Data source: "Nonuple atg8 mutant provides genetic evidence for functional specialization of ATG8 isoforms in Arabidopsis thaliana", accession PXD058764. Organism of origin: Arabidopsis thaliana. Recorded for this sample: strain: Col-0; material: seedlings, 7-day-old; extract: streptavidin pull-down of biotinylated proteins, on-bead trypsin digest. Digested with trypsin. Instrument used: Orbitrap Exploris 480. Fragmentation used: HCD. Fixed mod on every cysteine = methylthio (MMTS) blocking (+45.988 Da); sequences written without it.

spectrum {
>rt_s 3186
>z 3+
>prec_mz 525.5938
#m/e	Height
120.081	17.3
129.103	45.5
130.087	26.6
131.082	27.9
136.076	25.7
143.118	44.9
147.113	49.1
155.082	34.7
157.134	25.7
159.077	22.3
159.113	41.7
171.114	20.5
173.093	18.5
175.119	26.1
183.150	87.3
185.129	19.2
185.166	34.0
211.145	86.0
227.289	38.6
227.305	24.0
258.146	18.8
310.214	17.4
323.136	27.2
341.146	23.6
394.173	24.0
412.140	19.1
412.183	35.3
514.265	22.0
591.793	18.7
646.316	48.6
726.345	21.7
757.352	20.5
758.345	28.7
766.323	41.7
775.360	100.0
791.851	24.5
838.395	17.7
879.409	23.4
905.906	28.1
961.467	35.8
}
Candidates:
1. EAASALASVEDQQQK - 90%
Modified residues: none
Elemental formula: C64H107N19O27
Precursor error: +0.8 ppm
Intensity explained: 36%
Bond coverage: 4 of 14
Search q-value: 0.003
Protein match: SH3 domain-containing protein 2 (SH3P2, Q8VWF1)
Protein positions: 210-224
Species: Arabidopsis thaliana
Neutral mass: 1573.760 Da
Peak assignments: y(6) 775.360, y(1) 147.113, y(5) 646.316, y(1)-18 129.103, y(8) 961.467, b(5)-18 412.183, y(6)-17 758.345, y(1)-17 130.087, b(4)-18 341.146, y(4)-17 514.265, y(6)-18 757.352, y(2)-17 258.146, a(2) 173.093